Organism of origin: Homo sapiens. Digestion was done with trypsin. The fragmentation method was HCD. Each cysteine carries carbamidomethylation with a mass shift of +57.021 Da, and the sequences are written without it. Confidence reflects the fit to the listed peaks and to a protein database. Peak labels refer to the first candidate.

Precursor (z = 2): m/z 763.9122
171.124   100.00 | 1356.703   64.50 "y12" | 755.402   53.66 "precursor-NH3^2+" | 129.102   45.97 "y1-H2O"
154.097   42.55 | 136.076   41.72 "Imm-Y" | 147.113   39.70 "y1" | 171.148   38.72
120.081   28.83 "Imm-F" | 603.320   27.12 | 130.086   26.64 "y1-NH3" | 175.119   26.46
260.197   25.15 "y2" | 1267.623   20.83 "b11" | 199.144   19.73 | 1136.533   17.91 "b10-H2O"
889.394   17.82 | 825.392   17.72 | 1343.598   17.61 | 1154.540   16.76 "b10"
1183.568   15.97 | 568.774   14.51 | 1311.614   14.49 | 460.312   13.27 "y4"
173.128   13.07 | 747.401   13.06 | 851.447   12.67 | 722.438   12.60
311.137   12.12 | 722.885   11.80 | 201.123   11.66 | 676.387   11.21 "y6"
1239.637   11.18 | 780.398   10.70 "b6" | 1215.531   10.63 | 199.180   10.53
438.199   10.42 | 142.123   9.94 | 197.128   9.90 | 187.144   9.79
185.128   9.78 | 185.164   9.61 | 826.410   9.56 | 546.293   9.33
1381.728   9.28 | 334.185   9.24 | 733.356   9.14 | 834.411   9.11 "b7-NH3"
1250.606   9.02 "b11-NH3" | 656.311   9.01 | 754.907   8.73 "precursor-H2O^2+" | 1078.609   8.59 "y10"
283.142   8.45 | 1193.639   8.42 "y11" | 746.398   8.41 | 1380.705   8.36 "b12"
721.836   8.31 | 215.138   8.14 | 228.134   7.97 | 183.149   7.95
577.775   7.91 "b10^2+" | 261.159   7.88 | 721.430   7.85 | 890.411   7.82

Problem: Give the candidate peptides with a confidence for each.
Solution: {"(ac)-KYDAFLASESLIK": "90%"}

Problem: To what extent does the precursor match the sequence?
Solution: The mass error is +4.6 ppm, as the calculated m/z is 763.9087.